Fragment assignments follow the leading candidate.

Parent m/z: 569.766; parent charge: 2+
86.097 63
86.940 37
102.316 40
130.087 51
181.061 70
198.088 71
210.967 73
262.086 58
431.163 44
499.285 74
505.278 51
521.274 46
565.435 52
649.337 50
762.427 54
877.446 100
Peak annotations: 86.097 -> L/I immonium, 130.087 -> y1-NH3, 198.088 -> b2-CH4SO, 262.086 -> b2, 649.337 -> y6, 877.446 -> y8
Proposed sequence: NM[Oxidation]LDSVNAMK
Confidence in the match: 0.60
Could also be: none of these [0.40]

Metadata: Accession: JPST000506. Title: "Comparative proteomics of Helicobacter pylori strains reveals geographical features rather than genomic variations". The sample: organism: Helicobacter pylori. The proteins were cleaved with trypsin.